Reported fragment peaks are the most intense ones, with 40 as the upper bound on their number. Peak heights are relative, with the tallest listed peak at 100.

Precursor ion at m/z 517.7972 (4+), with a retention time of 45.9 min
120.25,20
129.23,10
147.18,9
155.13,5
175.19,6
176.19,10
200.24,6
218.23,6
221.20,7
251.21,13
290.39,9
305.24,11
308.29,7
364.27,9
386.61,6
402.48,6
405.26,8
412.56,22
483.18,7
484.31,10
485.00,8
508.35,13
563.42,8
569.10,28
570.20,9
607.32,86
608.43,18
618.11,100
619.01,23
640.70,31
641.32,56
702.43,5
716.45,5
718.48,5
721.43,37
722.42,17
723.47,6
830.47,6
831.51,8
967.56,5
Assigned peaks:
129.23,y1-H2O
147.18,y1
200.24,y2-H2O
218.23,y2
251.21,b2
305.24,y3
364.27,b3
412.56,y12+++
484.31,y9++
508.35,b5
569.10,y17+++ or y11++
607.32,b6
608.43,b6 M+1
618.11,y12++
641.32,b19+++
702.43,y7
721.43,b7
722.42,b7 M+1
830.47,y8
967.56,y9
Proposed sequence: LHLSGVNLPGIHQQGIVSAK
How sure: 99%
Other contenders: nothing close
PTMs: none; Formula: C92H154N28O26; Precursor mass error: +0.4 ppm; Share of listed intensity explained: 71%; Protein: Ras association (RalGDS/AF-6) and pleckstrin homology domains 1 (Raph1, F2Z3U3); Residues: 1045-1064; Residues the ladder does not order: L1-H2, S4-G5, P9-I11, Q14-V17

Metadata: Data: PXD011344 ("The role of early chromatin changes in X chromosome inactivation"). Sample: Mus musculus. Sample details: strain: TX1072 female embryonic stem cell line or derived clone; material: embryonic stem cell nuclear extract; extract: anti-FLAG immunoprecipitation, on-bead digest. Protease used: trypsin. Instrument and fragmentation method: Orbitrap Fusion, HCD. Fragments were measured at unit resolution, so match them within 0.5 m/z.